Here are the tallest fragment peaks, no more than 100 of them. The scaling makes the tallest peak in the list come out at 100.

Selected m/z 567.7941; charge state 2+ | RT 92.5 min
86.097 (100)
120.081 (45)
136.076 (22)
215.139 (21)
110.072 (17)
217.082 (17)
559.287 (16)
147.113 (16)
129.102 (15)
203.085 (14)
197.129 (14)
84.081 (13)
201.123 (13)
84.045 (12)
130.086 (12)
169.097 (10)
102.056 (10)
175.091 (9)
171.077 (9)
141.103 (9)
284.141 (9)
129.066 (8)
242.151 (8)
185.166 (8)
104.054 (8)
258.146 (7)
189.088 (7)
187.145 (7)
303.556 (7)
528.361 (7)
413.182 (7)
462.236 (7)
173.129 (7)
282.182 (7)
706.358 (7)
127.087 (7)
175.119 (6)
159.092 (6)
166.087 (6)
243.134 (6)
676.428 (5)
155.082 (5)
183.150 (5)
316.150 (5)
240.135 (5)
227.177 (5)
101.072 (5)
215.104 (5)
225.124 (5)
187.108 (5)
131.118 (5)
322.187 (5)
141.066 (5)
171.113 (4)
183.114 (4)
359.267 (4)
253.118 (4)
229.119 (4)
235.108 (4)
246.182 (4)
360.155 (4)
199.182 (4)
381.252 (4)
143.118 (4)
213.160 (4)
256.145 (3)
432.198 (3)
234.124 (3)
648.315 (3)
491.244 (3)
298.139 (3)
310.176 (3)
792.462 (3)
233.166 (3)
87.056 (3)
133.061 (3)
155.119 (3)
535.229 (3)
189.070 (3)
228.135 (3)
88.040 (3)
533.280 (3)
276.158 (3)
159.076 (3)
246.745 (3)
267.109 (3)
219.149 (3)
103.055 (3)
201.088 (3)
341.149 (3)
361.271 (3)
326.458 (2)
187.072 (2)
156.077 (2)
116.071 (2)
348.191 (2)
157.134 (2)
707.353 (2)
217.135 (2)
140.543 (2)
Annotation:
147.113 → y1
276.158 → y2
462.236 → y3
559.287 → y4
706.358 → y5
217.082 → b2
316.150 → b3
129.102 → y1-H2O
130.086 → y1-NH3
258.146 → y2-H2O
298.139 → b3-H2O
189.088 → a2
413.182 → PWE internal
84.045 → Imm-E-H2O
84.081 → Imm-K-NH3
86.097 → Imm-L/I
88.040 → Imm-D
102.056 → Imm-E
120.081 → Imm-F
159.092 → Imm-W
Proposed peptide: TDVLFPWEK (prob. 99%)
Chemical formula: C55H79N11O15
Mass error: -1.8 ppm
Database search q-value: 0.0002
Neutral mass: 1133.574 Da
Residues the ladder does not order: T1-D2

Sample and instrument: Sampled organism(s): Staphylococcus aureus. The protein sample was treated with trypsin for digestion. Note that the instrument was Q Exactive HF.